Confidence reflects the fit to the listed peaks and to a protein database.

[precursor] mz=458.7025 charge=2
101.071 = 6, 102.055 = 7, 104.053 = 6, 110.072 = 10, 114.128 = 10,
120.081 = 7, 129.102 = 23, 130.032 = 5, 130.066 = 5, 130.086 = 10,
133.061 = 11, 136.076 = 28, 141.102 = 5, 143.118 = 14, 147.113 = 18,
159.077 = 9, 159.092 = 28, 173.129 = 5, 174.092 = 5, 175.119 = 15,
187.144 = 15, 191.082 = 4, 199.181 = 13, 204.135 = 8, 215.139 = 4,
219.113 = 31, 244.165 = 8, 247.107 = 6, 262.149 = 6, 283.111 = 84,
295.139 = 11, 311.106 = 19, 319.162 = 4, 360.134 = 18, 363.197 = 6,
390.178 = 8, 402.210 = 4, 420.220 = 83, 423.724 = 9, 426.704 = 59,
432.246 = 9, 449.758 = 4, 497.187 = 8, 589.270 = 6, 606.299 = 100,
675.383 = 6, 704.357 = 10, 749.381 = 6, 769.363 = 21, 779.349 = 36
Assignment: M[+15.9949]YWGTSR, 0.99
Calculated monoisotopic mass: 915.3909 Da
Mass error: -0.5 ppm
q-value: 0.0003
Measured neutral mass: 915.390 Da
Peaks accounted for: 104.053 -> imm M, 136.076 -> imm Y, 159.077 -> internal-GT, 159.092 -> imm W, 175.119 -> y1, 247.107 -> b2-CH4SO, 262.149 -> y2, 283.111 -> a2, 295.139 -> y5-NH3++, 311.106 -> b2, 363.197 -> y3, 402.210 -> y4-H2O, 420.220 -> y4, 426.704 -> parent-CH4SO++, 497.187 -> b3, 589.270 -> y5-NH3, 606.299 -> y5, 769.363 -> y6

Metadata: Taxonomy: Mus musculus. The sample: material: brain. The protein sample was treated with trypsin for digestion. Spectra were acquired on Q Exactive.